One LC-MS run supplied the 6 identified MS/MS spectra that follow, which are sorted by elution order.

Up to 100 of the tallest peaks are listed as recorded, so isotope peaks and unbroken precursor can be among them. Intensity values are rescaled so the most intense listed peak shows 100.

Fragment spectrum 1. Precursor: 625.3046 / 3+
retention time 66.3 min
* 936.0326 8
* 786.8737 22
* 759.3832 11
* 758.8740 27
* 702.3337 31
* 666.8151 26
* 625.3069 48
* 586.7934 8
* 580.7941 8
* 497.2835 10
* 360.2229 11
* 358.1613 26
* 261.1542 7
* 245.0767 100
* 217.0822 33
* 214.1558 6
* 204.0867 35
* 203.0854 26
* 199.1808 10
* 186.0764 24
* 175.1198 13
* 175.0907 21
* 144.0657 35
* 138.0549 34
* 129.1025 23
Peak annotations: y4 360.2229 | y5 +H 497.2835 | y12 2+ 586.7934 | y13 2+ +C(+57.02) 666.8151 | y14 2+ +A 702.3337 | y15 2+ +I 758.8740 | b2 +DE 245.0767 | b3 +I 358.1613 | y1-H2O 129.1025 | a2 217.0822 | prec 3+ 625.3069
Leading candidate: DEIIAC(+57.02)GGSISHHHGVGK
Confidence: probable
Also possible: none close
Mods: carbamidomethylation on C6
Calculated monoisotopic mass: 1872.8901 Da
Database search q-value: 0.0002

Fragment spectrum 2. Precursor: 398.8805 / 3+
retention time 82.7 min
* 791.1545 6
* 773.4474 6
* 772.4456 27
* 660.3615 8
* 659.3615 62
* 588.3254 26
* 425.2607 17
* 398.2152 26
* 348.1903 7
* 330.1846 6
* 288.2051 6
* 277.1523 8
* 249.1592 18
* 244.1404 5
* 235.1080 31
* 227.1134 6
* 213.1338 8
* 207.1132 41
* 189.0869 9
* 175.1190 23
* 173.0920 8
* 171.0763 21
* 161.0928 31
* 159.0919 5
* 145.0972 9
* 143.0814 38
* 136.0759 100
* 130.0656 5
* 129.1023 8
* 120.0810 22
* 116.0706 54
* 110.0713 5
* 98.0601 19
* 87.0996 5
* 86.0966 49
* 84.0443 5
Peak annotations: y1 +R 175.1190 | y2 +L 288.2051 | y3 +H 425.2607 | y3 2+ 213.1338 | y4 +Y 588.3254 | y5 +A 659.3615 | y5 2+ 330.1846 | y6 +L 772.4456 | b2 +ST 189.0869 | b2-H2O 171.0763 | a2 161.0928 | int TA-CO 145.0972 | int TA 173.0920 | int AY-CO 207.1132 | int AY 235.1080 | int YL-CO 249.1592 | int YL 277.1523 | int AYL 348.1903 | imm. L/I 86.0966 | imm. H 110.0713 | imm. Y 136.0759 | imm. L/I iso1 87.0996 | y5 iso1 660.3615 | y6 iso1 773.4474
Leading candidate: STAYLAYHLR
Confidence: secure
Also possible: none close
Mods: none
Calculated monoisotopic mass: 1193.6193 Da
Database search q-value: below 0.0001

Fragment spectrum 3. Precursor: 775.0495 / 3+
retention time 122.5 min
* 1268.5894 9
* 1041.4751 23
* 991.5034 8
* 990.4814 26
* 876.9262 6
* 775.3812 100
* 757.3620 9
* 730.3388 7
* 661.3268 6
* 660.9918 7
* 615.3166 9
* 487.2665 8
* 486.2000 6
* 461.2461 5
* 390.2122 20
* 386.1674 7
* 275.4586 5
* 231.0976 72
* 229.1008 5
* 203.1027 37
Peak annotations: y3 +QSR 390.2122 | y4 +P 487.2665 | y5 +Q 615.3166 | y6 +D 730.3388 | y9 +SSH 1041.4751 | y11 +NI 1268.5894 | y17 2+ 990.4814 | b2 +TE 231.0976 | a2 203.1027 | int PM 229.1008 | int PMEQ 486.2000
Leading candidate: TELPMEQLLNISSHDQPQSR
Confidence: probable
Also possible: none close
Mods: none
Calculated monoisotopic mass: 2322.1274 Da
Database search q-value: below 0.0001

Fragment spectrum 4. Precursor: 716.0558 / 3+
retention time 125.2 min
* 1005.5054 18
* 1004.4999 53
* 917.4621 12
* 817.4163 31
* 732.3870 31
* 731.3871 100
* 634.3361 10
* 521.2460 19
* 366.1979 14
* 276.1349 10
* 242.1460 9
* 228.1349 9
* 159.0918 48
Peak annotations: y5 521.2460 | y6 +I 634.3361 | y7 +P 731.3871 | y7 2+ 366.1979 | y8 +W 917.4621 | y9 +S 1004.4999 | b2 +FQ 276.1349 | imm. W 159.0918 | y7 iso1 732.3870 | y9 iso1 1005.5054
Leading candidate: FQKPTVIQSISWPIAMSGR
Confidence: probable
Also possible: none close
Mods: none
Calculated monoisotopic mass: 2145.1405 Da
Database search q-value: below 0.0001

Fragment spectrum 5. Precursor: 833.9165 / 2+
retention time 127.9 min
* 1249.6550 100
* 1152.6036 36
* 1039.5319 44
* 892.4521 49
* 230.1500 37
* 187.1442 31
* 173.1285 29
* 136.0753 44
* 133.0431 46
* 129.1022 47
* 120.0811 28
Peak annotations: y7 892.4521 | y8 +F 1039.5319 | y9 +L 1152.6036 | y10 +P 1249.6550 | imm. F 120.0811 | imm. C(cam) 133.0431
Leading candidate: AVC(+57.02)SPLFETTWLSR
Confidence: probable
Also possible: none close
Mods: carbamidomethylation on C3
Calculated monoisotopic mass: 1665.8185 Da
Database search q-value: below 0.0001

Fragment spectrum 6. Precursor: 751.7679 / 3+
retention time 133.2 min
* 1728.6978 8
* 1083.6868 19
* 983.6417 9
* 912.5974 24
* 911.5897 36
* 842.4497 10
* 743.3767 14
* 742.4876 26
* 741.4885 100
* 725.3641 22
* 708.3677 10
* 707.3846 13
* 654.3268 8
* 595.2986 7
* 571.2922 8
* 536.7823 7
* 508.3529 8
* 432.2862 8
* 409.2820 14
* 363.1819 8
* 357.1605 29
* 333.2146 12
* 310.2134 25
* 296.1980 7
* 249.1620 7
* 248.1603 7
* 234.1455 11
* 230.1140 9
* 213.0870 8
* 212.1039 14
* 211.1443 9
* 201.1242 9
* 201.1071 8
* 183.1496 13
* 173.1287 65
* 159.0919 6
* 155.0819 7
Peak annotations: y2 +SK 234.1455 | y3 +V 333.2146 | y4 +V 432.2862 | y7 +PIV 741.4885 | y9 +GI 911.5897 | y11 +TA 1083.6868 | b2 +SI 201.1242 | a2 173.1287 | int IP-CO 183.1496 | int IP 211.1443 | int QT-H2O 212.1039 | int QT 230.1140 | int PIV 310.2134 | int PMQ 357.1605 | int PIVV 409.2820 | int PIVVV 508.3529 | int PMQTL 571.2922 | y7 iso1 742.4876 | y9 iso1 912.5974
Leading candidate: SIPMQTLTAVQTAGIPIVVVSK
Confidence: probable
Also possible: none close
Mods: none
Calculated monoisotopic mass: 2252.2814 Da
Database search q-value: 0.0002

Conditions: The sample comes from Caenorhabditis elegans. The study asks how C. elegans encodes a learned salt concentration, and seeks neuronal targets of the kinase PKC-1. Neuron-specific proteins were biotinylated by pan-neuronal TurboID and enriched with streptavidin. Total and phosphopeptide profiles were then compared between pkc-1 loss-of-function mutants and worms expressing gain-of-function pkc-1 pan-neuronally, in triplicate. Sample conditions: material: whole animals, neuronal proteins labelled by TurboID; genotype: pan-neuronal pkc-1(A160E) gain of function; pan-neuronal TurboID; time: young adult; extract: streptavidin-enriched proteins, total peptides. Protease for the digest: trypsin. MS instrument: Q Exactive HF | fragmentation: HCD.